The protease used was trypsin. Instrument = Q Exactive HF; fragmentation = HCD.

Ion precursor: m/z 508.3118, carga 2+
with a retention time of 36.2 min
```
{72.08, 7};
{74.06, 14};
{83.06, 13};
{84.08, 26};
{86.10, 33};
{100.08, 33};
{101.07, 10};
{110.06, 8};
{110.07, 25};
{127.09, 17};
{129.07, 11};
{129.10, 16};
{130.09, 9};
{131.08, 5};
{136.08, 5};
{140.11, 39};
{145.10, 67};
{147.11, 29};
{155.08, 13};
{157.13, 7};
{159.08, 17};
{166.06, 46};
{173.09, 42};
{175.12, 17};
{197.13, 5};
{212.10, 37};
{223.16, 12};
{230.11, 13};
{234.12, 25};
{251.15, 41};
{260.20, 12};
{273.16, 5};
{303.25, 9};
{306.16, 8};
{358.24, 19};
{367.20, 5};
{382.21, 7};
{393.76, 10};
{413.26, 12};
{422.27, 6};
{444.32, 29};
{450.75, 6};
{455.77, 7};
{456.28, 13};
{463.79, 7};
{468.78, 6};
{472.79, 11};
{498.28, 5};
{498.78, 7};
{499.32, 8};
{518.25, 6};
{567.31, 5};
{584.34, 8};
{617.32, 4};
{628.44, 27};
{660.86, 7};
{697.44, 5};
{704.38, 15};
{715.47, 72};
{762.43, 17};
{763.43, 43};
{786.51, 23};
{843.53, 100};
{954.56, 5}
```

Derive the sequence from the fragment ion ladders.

From precursor m/z 508.3118 and charge 2+, the neutral mass comes to 1014.609 Da.

y series, C-terminal residue first, counted from water plus a proton (19.018):
y1 147.11: +128.09 = K
y2 260.20: +113.09 = L/I
y 444.32: +184.12 = a mass that would fit A + L/I
y 628.44: +184.12 = a mass that would fit A + L/I
y 715.47: +87.03 = S
y 786.51: +71.04 = A
y 843.53: +57.02 = G
Step from the final y ion to the whole peptide (MH+): 172.09 = a mass that would fit A + T

b series, N-terminal end first, starting from the mass of a proton (1.007):
b2 173.09: +172.08 = a mass that would fit A + T
b3 230.11: +57.02 = G

Result: <172.08>GAS<184.12><184.12>LK, incomplete where a mass is shown. Any L could be I.

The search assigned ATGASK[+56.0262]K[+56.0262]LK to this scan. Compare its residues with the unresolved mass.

AT accounts for the 172.08 gap (calc. 172.085).
K[+56.0262] accounts for the 184.12 gap (calc. 184.121).
K[+56.0262] accounts for the 184.12 gap (calc. 184.121).
The whole peptide comes to 1014.607 Da, against 1014.609 measured.

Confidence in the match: 90%
Interpreted peaks:
immonium T 74.06
immonium K-NH3 84.08
immonium L/I 86.10
int. GA-CO 101.07
int. GA 129.07
y1-H2O 129.10
y1-NH3 130.09
int. TG-CO 131.08
a2 145.10
y1 147.11
b2-H2O 155.08
int. TG 159.08
b2 173.09
b3-H2O 212.10
b3 230.11
y2 260.20
y5++ 358.24
y6++ 393.76
y7-H2O++ 413.26
y7++ 422.27
y3 444.32
int. SK[+56.0262]K[+56.0262] 456.28
y8-H2O++ 463.79
y8++ 472.79
y4 628.44
y5 715.47
y6 786.51
y7 843.53